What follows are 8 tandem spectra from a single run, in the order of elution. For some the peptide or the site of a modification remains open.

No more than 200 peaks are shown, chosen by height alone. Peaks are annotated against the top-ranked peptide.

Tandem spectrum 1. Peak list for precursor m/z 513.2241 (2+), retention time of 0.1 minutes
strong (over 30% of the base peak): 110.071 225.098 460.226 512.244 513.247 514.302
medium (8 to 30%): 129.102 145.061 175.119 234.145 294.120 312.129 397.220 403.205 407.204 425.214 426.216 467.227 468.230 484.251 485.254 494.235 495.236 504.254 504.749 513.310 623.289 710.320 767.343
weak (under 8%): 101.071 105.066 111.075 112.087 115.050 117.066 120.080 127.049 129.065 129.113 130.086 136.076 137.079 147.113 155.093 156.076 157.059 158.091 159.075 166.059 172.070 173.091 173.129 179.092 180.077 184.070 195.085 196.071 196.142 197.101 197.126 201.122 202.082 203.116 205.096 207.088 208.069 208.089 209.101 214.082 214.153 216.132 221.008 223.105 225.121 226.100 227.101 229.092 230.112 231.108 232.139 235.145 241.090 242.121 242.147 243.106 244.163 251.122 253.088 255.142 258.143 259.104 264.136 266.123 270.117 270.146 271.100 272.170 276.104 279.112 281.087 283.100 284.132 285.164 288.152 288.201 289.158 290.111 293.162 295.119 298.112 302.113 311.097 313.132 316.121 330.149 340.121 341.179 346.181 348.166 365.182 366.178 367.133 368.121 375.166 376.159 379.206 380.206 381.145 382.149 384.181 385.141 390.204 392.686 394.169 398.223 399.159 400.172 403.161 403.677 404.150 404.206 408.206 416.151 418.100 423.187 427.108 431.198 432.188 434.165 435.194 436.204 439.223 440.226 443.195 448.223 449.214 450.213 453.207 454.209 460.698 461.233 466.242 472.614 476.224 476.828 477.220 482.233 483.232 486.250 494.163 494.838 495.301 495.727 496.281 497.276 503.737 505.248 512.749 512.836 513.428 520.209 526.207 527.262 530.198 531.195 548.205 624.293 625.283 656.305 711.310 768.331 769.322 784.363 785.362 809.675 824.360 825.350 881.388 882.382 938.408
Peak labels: 175.119 y1; 232.139 y2; 289.158 y3; 346.181 y4; 403.205 y5; 460.226 y6; 824.360 y10; 881.388 y11; 938.408 y12; 145.061 b2; 202.082 b3; 158.091 y1-NH3; 443.195 y6-NH3; 403.677 y10-H2O^2+; 432.188 y11-H2O^2+; 460.698 y12-H2O^2+; 127.049 b2-H2O; 184.070 b3-H2O; 404.150 b5-H2O; 548.205 b7-H2O; 117.066 a2; 172.070 int GGG; 229.092 int GGGG; 259.104 int GSGG; 112.087 immonium R-NH3; 129.113 immonium R; 136.076 immonium Y; 137.079 immonium Y iso1; 404.206 y5 iso1; 461.233 y6 iso1
Peptide call: SGGYGSGGGGGGR - 80%; else SGGGYSGGGGGGR - 20%
The peaks leave doubt about the order of one residue pair.

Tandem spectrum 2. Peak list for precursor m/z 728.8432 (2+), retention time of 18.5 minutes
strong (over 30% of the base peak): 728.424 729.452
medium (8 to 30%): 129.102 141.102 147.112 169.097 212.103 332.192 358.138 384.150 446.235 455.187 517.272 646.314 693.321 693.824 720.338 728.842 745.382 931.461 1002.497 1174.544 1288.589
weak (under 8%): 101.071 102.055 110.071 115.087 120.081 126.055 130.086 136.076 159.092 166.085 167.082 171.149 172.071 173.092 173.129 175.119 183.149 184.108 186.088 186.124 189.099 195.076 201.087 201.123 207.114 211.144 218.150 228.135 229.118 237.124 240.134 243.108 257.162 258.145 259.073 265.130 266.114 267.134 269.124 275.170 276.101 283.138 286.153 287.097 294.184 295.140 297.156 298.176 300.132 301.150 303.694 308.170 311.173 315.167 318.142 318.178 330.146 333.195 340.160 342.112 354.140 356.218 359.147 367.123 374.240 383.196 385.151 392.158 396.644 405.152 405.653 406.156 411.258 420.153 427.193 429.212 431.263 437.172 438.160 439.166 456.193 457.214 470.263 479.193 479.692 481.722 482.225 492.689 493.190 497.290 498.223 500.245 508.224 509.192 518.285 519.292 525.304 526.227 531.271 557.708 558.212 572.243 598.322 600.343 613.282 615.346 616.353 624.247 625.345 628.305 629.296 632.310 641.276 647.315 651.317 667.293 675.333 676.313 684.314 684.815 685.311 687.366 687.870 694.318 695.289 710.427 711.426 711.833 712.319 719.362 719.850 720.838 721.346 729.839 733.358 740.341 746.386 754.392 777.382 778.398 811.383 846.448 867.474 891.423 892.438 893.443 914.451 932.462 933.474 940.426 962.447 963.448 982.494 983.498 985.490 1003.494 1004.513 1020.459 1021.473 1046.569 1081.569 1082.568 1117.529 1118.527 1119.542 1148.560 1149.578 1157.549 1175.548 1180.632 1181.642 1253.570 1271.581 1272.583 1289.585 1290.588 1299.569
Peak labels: 147.112 y1; 275.170 y2; 332.192 y3; 446.235 y4; 517.272 y5; 646.314 y6; 745.382 y7; 931.461 y8; 1002.497 y9; 1117.529 y10; 1174.544 y11; 1288.589 y12; 693.321 y13^2+; 169.097 b2; 283.138 b3; 340.160 b4; 455.187 b5; 526.227 b6; 129.102 y1-H2O; 130.086 y1-NH3; 257.162 y2-H2O; 258.145 y2-NH3; 315.167 y3-NH3; 429.212 y4-NH3; 500.245 y5-NH3; 628.305 y6-H2O; 684.314 y13-H2O^2+; 265.130 b3-H2O; 266.114 b3-NH3; 437.172 b5-H2O; 438.160 b5-NH3; 141.102 a2; 427.193 a5; 728.842 prec^2+; 172.071 int NG; 173.092 int EA-CO; 184.108 int PN-CO; 186.088 int AN; 201.087 int EA; 201.123 int VE-CO; 212.103 int PN; 229.118 int VE; 243.108 int ANG; 269.124 int PNG; 286.153 int WV; 287.097 int NGD; 384.150 int PNGD; 101.071 immonium Q; 102.055 immonium E; 159.092 immonium W; 333.195 y3 iso1; 385.151 int PNGD iso1; 439.166 b5-NH3 iso1; 456.193 b5 iso1; 647.315 y6 iso1; 684.815 y13-H2O^2+ iso1; 685.311 y13-H2O^2+ iso2; 693.824 y13^2+ iso1; 746.386 y7 iso1; 932.462 y8 iso1; 1003.494 y9 iso1; 1118.527 y10 iso1; 1175.548 y11 iso1; 1289.585 y12 iso1; 1290.588 y12 iso2
Peptide call: APNGDAWVEANGQK - 99%
Precursor error: -1.7 ppm

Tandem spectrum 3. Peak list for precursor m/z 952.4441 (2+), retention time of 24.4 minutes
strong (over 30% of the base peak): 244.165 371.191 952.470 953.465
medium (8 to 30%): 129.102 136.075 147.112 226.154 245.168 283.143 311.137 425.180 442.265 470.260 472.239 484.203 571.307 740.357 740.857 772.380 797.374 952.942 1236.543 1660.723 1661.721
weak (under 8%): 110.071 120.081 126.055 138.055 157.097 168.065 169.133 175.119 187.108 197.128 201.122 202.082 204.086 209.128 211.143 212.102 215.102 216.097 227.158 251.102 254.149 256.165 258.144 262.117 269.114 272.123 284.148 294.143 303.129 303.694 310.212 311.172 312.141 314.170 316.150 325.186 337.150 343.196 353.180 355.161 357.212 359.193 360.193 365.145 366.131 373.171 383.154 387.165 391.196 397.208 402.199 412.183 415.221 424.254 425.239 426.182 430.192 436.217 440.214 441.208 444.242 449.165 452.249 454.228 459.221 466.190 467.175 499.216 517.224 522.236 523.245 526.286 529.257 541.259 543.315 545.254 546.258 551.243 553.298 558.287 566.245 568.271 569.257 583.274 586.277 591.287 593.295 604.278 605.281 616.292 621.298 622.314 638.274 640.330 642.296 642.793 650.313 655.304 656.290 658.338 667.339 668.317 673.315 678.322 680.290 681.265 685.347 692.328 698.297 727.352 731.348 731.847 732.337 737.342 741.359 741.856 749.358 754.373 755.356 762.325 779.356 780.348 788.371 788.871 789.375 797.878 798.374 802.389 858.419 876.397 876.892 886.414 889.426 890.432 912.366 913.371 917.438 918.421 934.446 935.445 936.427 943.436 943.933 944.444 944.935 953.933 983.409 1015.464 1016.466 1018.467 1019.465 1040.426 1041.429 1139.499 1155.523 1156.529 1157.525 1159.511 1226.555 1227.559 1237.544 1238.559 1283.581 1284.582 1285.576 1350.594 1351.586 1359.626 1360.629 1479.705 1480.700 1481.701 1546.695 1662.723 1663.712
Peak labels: 147.112 y1; 244.165 y2; 359.193 y3; 545.254 y5; 658.338 y6; 802.389 y8; 889.426 y9; 1018.467 y10; 1155.523 y11; 1226.555 y12; 1283.581 y13; 642.296 y13^2+; 1479.705 y15; 740.357 y15^2+; 797.374 y16^2+; 311.137 b2; 425.180 b3; 522.236 b4; 621.298 b5; 678.322 b6; 749.358 b7; 886.414 b8; 1015.464 b9; 1159.511 b11; 1359.626 b13; 1660.723 b16; 129.102 y1-H2O; 226.154 y2-H2O; 640.330 y6-H2O; 727.352 y7-H2O; 569.257 y11-H2O^2+; 788.371 y16-H2O^2+; 604.278 b5-NH3; 731.348 b7-H2O; 732.337 b7-NH3; 283.143 a2; 858.419 a8; 943.436 prec-H2O^2+; 943.933 prec-NH3^2+; 157.097 int VG; 169.133 int PV-CO; 197.128 int PV; 201.122 int SI; 212.102 int NP; 254.149 int PVG; 258.144 int GSI; 262.117 int FN; 311.172 int NPV; 325.186 int PVGA; 591.287 int PVGAHE; 110.071 immonium H; 120.081 immonium F; 136.075 immonium Y; 227.158 y2-H2O iso1; 245.168 y2 iso1; 284.148 a2 iso1; 312.141 b2 iso1; 360.193 y3 iso1; 426.182 b3 iso1; 546.258 y5 iso1; 605.281 b5-NH3 iso1; 642.793 y13^2+ iso1; 740.857 y15^2+ iso1; 741.359 y15^2+ iso2; 741.856 y15^2+ iso3; 788.871 y16-H2O^2+ iso1; 789.375 y16-H2O^2+ iso2; 797.878 y16^2+ iso1; 798.374 y16^2+ iso2; 890.432 y9 iso1; 1016.466 b9 iso1; 1019.465 y10 iso1; 1156.529 y11 iso1; 1157.525 y11 iso2; 1227.559 y12 iso1; 1284.582 y13 iso1; 1285.576 y13 iso2; 1360.629 b13 iso1; 1480.700 y15 iso1; 1481.701 y15 iso2; 1661.721 b16 iso1; 1662.723 b16 iso2
Peptide call: YFNPVGAHESGSIGEDPK - 99%
Precursor error: -0.6 ppm

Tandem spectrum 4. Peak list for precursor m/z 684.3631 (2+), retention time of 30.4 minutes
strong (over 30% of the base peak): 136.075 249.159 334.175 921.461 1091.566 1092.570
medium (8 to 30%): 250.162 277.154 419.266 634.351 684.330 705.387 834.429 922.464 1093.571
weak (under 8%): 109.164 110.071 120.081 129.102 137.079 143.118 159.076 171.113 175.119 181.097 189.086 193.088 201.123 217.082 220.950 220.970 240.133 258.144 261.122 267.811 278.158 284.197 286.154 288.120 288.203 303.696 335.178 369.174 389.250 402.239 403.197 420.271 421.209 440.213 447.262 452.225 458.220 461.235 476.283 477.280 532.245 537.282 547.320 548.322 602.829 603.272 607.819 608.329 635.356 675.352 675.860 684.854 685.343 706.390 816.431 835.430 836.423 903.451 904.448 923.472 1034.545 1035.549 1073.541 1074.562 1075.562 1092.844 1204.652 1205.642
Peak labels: 175.119 y1; 288.203 y2; 389.250 y3; 476.283 y4; 547.320 y5; 634.351 y6; 705.387 y7; 834.429 y8; 921.461 y9; 461.235 y9^2+; 1034.545 y10; 1091.566 y11; 1204.652 y12; 602.829 y12^2+; 277.154 b2; 334.175 b3; 447.262 b4; 903.451 y9-H2O; 452.225 y9-H2O^2+; 537.282 y11-H2O^2+; 249.159 a2; 419.266 a4; 675.352 prec-H2O^2+; 143.118 int IG-CO; 159.076 int AS; 171.113 int IG; 189.086 int ST; 201.123 int LS; 217.082 int SE; 240.133 int GLS-H2O; 258.144 int GLS; 284.197 int IGL; 288.120 int SEA; 136.075 immonium Y; 137.079 immonium Y iso1; 250.162 a2 iso1; 278.158 b2 iso1; 335.178 b3 iso1; 420.271 a4 iso1; 548.322 y5 iso1; 635.356 y6 iso1; 675.860 prec-H2O^2+ iso1; 706.390 y7 iso1; 835.430 y8 iso1; 904.448 y9-H2O iso1; 922.464 y9 iso1; 923.472 y9 iso2; 1035.549 y10 iso1; 1092.570 y11 iso1; 1093.571 y11 iso2
Peptide call: YIGLSEASASTIR - 99%
Precursor error: +1.8 ppm

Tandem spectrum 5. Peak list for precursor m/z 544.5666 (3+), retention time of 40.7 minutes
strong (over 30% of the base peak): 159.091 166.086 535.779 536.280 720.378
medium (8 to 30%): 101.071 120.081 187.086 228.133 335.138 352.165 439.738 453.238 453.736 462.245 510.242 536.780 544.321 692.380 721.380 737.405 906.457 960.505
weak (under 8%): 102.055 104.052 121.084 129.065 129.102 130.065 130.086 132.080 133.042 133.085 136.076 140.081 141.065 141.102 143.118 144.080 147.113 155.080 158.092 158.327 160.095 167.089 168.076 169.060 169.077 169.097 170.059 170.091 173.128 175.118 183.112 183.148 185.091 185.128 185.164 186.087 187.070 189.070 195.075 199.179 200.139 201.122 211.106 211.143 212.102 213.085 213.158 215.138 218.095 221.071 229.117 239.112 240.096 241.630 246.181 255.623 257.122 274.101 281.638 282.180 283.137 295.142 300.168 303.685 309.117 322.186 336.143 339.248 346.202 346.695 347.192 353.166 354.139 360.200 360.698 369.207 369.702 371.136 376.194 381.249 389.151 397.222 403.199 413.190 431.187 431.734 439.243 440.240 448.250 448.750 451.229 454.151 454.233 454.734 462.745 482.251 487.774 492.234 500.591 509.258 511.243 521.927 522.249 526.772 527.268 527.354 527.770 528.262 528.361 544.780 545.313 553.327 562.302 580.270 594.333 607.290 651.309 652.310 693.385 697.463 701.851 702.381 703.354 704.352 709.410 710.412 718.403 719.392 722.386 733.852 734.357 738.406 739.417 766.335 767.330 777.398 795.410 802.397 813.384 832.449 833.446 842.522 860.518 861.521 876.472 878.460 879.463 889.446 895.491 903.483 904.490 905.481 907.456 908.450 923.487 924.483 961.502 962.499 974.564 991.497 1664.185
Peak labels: 175.118 y1; 322.186 y2; 451.229 y3; 580.270 y4; 651.309 y5; 766.335 y6; 229.117 b2; 389.151 b3; 158.092 y1-NH3; 211.106 b2-H2O; 371.136 b3-H2O; 102.055 a1; 201.122 a2; 120.081 immonium F; 133.042 immonium C(cam); 121.084 immonium F iso1; 652.310 y5 iso1
Peptide call: EVC(cam)FAC(cam)VDAEEFR - 90%
Precursor error: +1.5 ppm

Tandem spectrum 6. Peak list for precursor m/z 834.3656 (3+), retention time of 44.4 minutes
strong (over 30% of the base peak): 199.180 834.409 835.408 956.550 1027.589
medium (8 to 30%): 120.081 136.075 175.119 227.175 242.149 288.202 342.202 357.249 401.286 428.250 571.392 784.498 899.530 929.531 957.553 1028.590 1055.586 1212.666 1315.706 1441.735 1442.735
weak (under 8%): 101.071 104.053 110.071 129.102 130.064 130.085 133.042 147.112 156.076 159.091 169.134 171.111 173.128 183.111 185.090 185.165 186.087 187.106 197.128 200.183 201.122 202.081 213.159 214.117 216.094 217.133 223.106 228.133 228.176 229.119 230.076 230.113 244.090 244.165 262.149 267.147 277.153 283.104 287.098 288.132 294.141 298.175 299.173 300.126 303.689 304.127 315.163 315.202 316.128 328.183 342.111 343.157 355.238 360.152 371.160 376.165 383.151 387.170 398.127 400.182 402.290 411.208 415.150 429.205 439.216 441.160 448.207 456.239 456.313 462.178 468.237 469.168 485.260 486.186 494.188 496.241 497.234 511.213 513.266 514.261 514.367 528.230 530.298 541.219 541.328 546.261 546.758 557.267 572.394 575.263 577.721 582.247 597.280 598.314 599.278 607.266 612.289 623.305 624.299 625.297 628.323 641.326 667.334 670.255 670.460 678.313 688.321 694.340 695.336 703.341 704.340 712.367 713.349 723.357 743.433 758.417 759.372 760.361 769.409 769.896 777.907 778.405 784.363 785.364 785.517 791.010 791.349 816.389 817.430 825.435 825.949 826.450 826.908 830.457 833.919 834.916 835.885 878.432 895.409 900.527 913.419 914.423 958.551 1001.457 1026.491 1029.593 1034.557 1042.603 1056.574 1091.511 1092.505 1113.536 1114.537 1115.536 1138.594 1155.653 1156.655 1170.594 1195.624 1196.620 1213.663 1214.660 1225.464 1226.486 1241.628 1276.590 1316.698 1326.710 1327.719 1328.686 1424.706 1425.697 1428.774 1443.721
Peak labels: 147.112 y1; 244.165 y2; 315.202 y3; 612.289 y5; 713.349 y6; 784.363 y7; 913.419 y8; 1026.491 y9; 1113.536 y10; 557.267 y10^2+; 1276.590 y11; 376.165 b3; 1225.464 b11; 129.102 y1-H2O; 130.085 y1-NH3; 298.175 y3-NH3; 695.336 y6-H2O; 895.409 y8-H2O; 448.207 y8-H2O^2+; 104.053 immonium M; 110.071 immonium H; 120.081 immonium F; 133.042 immonium C(cam); 136.075 immonium Y; 785.364 y7 iso1; 914.423 y8 iso1
Peptide call: MPFDENTFDGAYSIEATC(cam)HAPK - 90%
Precursor error: +3.0 ppm
Probable co-eluting peptide: ILDNGQAGDNVGLLLR, 2+, precursor 834.46. Ions: 175.119 y1; 227.175 b2; 288.202 y2; 342.202 b3; 401.286 y3; 513.266 b5; 514.367 y4; 571.392 y5; 641.326 b6; 670.460 y6; 784.498 y7; 899.530 y8; 956.550 y9; 1027.589 y10; 1155.653 y11; 1212.666 y12; 1326.710 y13; 1441.735 y14

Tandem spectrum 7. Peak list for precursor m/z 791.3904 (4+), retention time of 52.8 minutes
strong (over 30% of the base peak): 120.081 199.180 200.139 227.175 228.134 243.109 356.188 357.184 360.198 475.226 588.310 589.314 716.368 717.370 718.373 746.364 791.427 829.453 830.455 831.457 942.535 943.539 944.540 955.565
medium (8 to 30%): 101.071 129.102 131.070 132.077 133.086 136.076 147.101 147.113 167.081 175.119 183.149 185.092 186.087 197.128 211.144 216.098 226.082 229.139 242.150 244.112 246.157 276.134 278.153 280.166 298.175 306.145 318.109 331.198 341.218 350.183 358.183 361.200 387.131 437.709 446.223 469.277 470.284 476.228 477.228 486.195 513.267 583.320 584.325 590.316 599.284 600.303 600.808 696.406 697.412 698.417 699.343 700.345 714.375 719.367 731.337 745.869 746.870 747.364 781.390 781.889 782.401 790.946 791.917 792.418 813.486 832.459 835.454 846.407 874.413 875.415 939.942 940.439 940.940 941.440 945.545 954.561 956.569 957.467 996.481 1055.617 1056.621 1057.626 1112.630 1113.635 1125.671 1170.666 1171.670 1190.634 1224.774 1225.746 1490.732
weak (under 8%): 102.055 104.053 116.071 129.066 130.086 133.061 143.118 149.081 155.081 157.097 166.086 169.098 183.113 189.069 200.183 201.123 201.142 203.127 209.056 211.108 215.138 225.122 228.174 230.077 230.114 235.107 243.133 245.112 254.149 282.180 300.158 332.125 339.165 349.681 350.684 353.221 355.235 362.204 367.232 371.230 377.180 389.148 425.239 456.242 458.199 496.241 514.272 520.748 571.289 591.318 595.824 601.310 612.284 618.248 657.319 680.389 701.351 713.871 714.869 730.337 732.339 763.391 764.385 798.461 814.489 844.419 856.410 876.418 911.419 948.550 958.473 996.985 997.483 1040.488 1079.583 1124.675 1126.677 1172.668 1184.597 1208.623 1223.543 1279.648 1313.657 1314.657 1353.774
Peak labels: 147.113 y1; 278.153 y2; 856.410 y7; 957.467 y8; 612.284 y10^2+; 446.223 y11^3+; 1490.732 y13; 745.869 y13^2+; 781.390 y14^2+; 911.419 y16^2+; 939.942 y17^2+; 996.481 y18^2+; 387.131 b3; 486.195 b4; 599.284 b5; 746.364 b6; 874.413 b7; 129.102 y1-H2O; 130.086 y1-NH3; 1040.488 b9-H2O; 571.289 a5; 101.071 immonium Q; 102.055 immonium E; 104.053 immonium M; 120.081 immonium F; 136.076 immonium Y; 747.364 b6 iso1; 781.889 y14^2+ iso1; 875.415 b7 iso1; 876.418 b7 iso2; 940.439 y17^2+ iso1; 940.940 y17^2+ iso2; 941.440 y17^2+ iso3; 958.473 y8 iso1; 996.985 y18^2+ iso1; 997.483 y18^2+ iso2
Peptide call: C(cam)PEVLFQPSLIGMEAPGIHETTYNSIMK - 90%
Precursor error: +2.8 ppm

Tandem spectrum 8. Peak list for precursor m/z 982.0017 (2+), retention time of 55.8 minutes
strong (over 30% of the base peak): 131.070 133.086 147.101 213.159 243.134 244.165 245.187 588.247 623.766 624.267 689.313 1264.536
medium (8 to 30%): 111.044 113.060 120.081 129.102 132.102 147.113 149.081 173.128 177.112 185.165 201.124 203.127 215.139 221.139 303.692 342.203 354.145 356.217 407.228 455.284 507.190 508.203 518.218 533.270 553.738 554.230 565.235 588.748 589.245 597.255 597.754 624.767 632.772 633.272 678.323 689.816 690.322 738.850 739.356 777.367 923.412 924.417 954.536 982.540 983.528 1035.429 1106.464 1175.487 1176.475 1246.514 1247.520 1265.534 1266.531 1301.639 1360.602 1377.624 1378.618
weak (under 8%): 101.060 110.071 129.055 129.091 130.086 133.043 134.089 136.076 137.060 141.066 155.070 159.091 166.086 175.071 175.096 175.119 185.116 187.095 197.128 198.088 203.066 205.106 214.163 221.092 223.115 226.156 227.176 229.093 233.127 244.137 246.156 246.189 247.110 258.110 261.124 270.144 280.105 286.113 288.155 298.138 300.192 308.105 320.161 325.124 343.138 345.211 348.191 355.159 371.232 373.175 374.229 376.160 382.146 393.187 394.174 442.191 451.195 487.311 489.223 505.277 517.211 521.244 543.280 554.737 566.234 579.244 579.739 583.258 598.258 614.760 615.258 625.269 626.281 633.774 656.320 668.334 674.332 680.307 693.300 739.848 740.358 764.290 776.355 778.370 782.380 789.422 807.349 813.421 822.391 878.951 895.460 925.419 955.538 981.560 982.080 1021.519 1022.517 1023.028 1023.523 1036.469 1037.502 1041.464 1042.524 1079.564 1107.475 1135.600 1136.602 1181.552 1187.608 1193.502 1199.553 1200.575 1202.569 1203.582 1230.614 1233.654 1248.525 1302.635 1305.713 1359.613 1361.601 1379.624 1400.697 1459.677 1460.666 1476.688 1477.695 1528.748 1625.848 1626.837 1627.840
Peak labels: 132.102 y1; 245.187 y2; 374.229 y3; 487.311 y4; 221.092 b2; 320.161 b3; 533.270 b6; 693.300 b7; 807.349 b8; 1035.429 b12; 1106.464 b13; 1193.502 b14; 1264.536 b15; 1377.624 b16; 1476.688 b17; 227.176 y2-H2O; 356.217 y3-H2O; 1625.848 y18-H2O; 1175.487 b14-H2O; 1176.475 b14-NH3; 1246.514 b15-H2O; 1359.613 b16-H2O; 1360.602 b16-NH3; 1459.677 b17-NH3; 505.277 a6; 133.043 immonium C(cam); 136.076 immonium Y; 246.189 y2 iso1; 1107.475 b13 iso1; 1247.520 b15-H2O iso1; 1248.525 b15-H2O iso2; 1265.534 b15 iso1; 1266.531 b15 iso2; 1361.601 b16-NH3 iso1; 1378.618 b16 iso1; 1379.624 b16 iso2; 1477.695 b17 iso1
Peptide call: YGVGGVC(cam)NGGGGASALVLELL - 99%
Precursor error: +0.4 ppm

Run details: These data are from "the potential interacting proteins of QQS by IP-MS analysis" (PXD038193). Sample origin: Arabidopsis thaliana. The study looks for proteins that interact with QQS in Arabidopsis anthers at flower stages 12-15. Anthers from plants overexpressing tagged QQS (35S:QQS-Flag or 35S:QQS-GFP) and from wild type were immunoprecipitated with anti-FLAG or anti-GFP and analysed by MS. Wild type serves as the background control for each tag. Experimental condition: material: anthers; time: flower stage 12-15; genotype: wild type; extract: anti-FLAG immunoprecipitation. Digest: trypsin. MS instrument: LTQ | fragmentation: HCD.